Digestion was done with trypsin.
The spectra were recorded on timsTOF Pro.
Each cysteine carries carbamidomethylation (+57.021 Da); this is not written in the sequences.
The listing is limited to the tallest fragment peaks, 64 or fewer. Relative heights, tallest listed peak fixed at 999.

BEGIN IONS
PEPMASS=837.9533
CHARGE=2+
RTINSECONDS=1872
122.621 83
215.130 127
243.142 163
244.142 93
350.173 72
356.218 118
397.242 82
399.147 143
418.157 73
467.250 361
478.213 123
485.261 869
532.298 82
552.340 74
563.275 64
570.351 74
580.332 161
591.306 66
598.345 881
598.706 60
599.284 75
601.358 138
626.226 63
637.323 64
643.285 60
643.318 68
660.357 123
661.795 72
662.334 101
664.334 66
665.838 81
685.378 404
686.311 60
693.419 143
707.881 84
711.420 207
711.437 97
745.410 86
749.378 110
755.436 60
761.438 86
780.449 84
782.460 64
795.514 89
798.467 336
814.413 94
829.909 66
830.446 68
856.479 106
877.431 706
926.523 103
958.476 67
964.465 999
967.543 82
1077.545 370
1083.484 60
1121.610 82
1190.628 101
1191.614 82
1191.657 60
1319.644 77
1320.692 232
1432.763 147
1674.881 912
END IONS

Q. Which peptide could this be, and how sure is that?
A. ELIEIISGASALESKD
Confidence: probable
Could also be: nothing close

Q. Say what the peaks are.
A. {"964.465": "y_10", "1674.881": "precursor", "598.345": "b_5", "485.261": "b_4", "877.431": "y_9", "1077.545": "y_11", "467.250": "b_4-H2O", "798.467": "b_7", "580.332": "b_5-H2O", "1432.763": "y_14", "693.419": "b_6-H2O", "478.213": "y_4", "356.218": "b_3", "749.378": "y_7", "926.523": "b_9", "662.334": "y_6", "1190.628": "y_12", "711.437": "b_6", "707.881": "y_14-H2O++", "780.449": "b_7-H2O", "1319.644": "y_13", "570.351": "a_5", "591.306": "y_5"}

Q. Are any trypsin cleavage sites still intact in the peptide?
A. 1: after K15.

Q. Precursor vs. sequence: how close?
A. The computed m/z is 837.9434; the error is therefore +11.8 ppm.

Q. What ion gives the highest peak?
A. The peak at m/z 964.465 is assigned to y_10, which represents the last 10 residues (SGASALESKD), charge 1+.